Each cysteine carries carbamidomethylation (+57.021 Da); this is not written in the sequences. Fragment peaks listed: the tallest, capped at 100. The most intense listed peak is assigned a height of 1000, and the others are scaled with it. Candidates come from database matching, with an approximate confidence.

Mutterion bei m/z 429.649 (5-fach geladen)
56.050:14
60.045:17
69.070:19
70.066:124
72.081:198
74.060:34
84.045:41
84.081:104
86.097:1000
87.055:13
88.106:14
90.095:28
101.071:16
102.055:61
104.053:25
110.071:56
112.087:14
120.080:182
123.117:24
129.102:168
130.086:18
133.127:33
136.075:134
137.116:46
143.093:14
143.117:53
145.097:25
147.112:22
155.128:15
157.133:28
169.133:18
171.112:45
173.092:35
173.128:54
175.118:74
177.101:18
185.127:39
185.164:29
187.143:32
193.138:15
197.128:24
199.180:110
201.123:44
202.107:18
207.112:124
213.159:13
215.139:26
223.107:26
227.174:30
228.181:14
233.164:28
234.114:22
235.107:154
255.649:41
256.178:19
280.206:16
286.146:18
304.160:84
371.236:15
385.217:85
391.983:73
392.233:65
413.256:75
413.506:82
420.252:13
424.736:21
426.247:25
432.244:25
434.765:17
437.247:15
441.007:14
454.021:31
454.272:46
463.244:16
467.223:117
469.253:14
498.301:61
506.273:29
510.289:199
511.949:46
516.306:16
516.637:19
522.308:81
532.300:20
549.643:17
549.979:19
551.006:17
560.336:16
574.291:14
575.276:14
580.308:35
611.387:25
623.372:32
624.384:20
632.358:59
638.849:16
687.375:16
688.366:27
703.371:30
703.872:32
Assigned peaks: y1 +R = 175.12; y2 +E = 304.16; y3 +Y = 467.22; y3++ = 234.11; y4 +I = 580.31; y10++ = 638.85; y11++ +E = 703.37; y11+++ = 469.25; y12+++ +K = 511.95; y13+++ +L = 549.64; b2 +RV = 256.18; b3 +E = 385.22; b4 +L = 498.30; b5 +L = 611.39; b7++ +KE = 434.77; b13+++ = 522.31; y2-H2O = 286.15; b2-NH3++ = 120.08; a2 = 228.18; precursor-NH3^5 = 426.25; internal-LS-CO = 173.13; internal-LL-CO = 199.18; internal-LS = 201.12; internal-LL = 227.17; Imm-S = 60.05; Imm-P = 70.07; Imm-V = 72.08; Imm-E-H2O = 84.05; Imm-K-NH3 = 84.08; Imm-L/I = 86.10; Imm-E = 102.06; Imm-R-NH3 = 112.09; Imm-Y = 136.08; y13+++ isotope = 549.98; y11++ isotope = 703.87
Leading candidate: RVELLKELSRKPDIYER
How sure: very high, 99%
Modifications: none | Chemical formula: C95H162N28O28 | Share of listed intensity explained: 56% | Protein match: DNA replication licensing factor MCM4 (MCM4, P33991) | Species: Homo sapiens

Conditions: The sample derives from Homo sapiens. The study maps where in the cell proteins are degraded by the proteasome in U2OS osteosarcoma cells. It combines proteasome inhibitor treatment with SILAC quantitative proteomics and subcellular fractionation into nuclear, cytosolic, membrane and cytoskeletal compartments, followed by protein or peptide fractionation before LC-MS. Recorded for this sample: strain: U2OS; material: cells; method: SILAC labelling, Q Exactive. Protein cleavage by trypsin. Fragmentation was carried out by HCD.